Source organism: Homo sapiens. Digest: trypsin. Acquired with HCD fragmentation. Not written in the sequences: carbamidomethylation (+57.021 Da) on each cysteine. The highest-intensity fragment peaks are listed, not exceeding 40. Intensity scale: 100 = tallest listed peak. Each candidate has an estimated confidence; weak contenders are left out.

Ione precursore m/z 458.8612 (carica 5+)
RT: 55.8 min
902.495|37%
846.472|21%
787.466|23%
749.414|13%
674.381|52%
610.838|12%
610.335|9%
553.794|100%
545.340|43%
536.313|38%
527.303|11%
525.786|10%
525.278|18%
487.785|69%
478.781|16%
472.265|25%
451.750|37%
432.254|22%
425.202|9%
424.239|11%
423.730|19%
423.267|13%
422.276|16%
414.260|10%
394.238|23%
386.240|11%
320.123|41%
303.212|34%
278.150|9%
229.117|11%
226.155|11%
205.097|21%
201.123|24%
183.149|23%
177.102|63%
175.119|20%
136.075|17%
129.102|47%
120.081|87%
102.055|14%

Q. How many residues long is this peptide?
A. 20 residues.

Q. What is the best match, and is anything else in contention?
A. KPPVKPPTEPIGFDLEIEKR, very high, 99%

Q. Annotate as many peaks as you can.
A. y9++ at 553.794, immonium F at 120.081, b9++ at 487.785, int. GF-CO at 177.102, y5 at 674.381, y4 at 545.340, int. GFD at 320.123, b10++ at 536.313, y7 at 902.495, y7++ at 451.750, y2 at 303.212, int. DL-CO at 201.123, y6 at 787.466, y6++ at 394.238, y3 at 432.254, int. GF at 205.097, y1 at 175.119, y8++ at 525.278, b4 at 422.276, b9-H2O++ at 478.781, immonium E at 102.055, b8++ at 423.267, y10++ iso1 at 610.838, b2 at 226.155, b10-H2O++ at 527.303, int. DL at 229.117, b8-H2O++ at 414.260, int. PPTE at 425.202, y10++ at 610.335

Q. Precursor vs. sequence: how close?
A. Expected m/z 458.8619; deviation -1.6 ppm.